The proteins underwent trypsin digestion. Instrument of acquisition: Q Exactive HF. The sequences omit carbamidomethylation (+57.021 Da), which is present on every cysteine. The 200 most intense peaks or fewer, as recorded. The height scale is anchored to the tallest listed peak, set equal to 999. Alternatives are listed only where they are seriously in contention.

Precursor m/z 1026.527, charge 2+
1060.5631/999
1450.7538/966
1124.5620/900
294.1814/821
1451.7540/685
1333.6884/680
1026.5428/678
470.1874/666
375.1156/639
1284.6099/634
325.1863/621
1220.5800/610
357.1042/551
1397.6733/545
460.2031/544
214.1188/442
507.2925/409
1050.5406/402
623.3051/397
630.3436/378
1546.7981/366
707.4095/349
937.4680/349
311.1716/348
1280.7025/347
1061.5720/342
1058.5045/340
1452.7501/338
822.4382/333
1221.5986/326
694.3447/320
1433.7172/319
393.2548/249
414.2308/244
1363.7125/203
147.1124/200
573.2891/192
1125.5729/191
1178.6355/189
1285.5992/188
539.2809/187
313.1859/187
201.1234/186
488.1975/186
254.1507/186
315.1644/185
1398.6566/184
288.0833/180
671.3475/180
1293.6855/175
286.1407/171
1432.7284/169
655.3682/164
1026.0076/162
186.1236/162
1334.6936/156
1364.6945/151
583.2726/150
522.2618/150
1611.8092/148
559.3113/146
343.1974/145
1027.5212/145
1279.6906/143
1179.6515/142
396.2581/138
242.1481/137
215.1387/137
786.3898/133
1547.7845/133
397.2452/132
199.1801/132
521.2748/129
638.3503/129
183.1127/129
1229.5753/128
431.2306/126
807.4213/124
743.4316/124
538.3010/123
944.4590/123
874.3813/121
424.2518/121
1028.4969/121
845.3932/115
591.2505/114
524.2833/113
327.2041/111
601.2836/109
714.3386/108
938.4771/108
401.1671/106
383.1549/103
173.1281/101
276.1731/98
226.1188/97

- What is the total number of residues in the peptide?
  Residue count: 19.

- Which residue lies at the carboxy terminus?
  K, lysine.

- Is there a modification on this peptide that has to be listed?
  Yes, the peptide carries oxidation on M17.

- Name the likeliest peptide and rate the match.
  AGITVNVICPGYIATEM(ox)VK
ID confidence: almost certain, 99%

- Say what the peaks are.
  1060.56 is y10-CH4SO, 1124.56 is y10, 1284.61 is y11, 325.19 is b4-H2O, 1397.67 is y12, 623.31 is y5, 630.34 is y6-CH4SO, 1546.80 is y14-CH4SO, 1061.57 is y10-CH4SO 13C, 694.34 is y6, 414.23 is int(TVNV), 147.11 is y1, 1125.57 is y10 13C, 539.28 is b6-NH3, 313.19 is int(VNV), 315.16 is int(TVN), 655.37 is b7, 522.26 is y4, 559.31 is y5-CH4SO, 343.20 is b4, 242.15 is b3, 638.35 is b7-NH3, 431.23 is int(PGYI), 807.42 is y7, 743.43 is y7-CH4SO, 538.30 is b6-H2O, 424.25 is b5-H2O, 327.20 is int(NVI)

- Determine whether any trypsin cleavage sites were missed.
  No.

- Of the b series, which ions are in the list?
  b3, b4 and b7.

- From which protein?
  3-oxoacyl-[acyl-carrier-protein] reductase /acetoacetyl-CoA reductase (SAMN04488557_2761, A0A1I7NQ42, Hyphomicrobium facile), residues 168 to 186.